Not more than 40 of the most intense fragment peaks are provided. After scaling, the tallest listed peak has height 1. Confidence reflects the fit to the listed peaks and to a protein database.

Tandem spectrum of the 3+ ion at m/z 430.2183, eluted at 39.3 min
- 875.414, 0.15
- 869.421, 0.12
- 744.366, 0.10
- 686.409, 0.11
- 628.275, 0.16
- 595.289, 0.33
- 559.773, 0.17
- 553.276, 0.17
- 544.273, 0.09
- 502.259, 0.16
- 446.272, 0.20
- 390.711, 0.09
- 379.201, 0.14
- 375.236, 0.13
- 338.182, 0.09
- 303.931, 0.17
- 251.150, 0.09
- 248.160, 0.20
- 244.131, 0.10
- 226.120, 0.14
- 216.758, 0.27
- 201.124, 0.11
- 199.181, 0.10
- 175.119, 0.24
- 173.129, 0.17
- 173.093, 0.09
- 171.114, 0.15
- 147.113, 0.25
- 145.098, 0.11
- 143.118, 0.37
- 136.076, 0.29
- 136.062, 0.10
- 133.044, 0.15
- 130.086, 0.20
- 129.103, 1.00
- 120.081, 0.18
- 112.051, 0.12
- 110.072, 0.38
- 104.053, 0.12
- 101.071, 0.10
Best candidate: VADKMDHLMTK (confident, 99%)
Mods: none
Formula: C54H93N15O17S2
Share of listed intensity explained: 50%
Backbone bonds with an ion: 8 of 10
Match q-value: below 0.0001
Residues the ladder does not order: D6-L8
Peak assignments: {"147.113": "y1 +K", "248.160": "y2 +T", "379.201": "y3 +M", "744.366": "y6 +DHL", "875.414": "y7 +M", "502.259": "y8^2 +K", "559.773": "y9^2 +D", "595.289": "y10^2 +A", "171.114": "b2 +VA", "129.103": "y1-18", "130.086": "y1-17", "143.118": "a2", "104.053": "immonium M", "110.072": "immonium H"}

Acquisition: The sample was sourced from Mus musculus. Conditions of this sample: genotype: wild type; health: healthy. Proteolysis was carried out with trypsin. The measurements used Q Exactive HF-X as the mass spectrometer and HCD for fragmentation.